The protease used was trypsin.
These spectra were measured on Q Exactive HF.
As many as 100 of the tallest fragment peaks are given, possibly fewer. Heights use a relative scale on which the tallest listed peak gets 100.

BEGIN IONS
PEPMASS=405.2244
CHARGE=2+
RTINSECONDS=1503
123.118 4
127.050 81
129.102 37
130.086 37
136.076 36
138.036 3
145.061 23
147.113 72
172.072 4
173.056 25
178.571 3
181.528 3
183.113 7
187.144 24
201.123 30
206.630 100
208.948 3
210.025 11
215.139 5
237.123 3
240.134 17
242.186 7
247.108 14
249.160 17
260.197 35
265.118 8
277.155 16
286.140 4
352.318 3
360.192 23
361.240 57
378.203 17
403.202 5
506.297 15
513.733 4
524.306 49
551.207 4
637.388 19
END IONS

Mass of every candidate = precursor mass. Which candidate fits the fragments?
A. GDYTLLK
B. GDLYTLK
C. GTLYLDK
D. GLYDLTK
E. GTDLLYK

It is B, GDLYTLK. Number of matched b and y ions: 4 for A, 7 for B, 1 for C, 2 for D and 1 for E.

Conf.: 0.99
Fragment matches: y1-H2O = 129.10; y1-NH3 = 130.09; imm Y = 136.08; a2 = 145.06; y1 = 147.11; b2 = 173.06; int TL-CO = 187.14; int TL = 215.14; int YT-CO = 237.12; y2-H2O = 242.19; int YT-H2O = 247.11; int LY-CO = 249.16; y2 = 260.20; int YT = 265.12; int LY = 277.16; b3 = 286.14; int LYT-H2O = 360.19; y3 = 361.24; int LYT = 378.20; y4-H2O = 506.30; y4 = 524.31; y5 = 637.39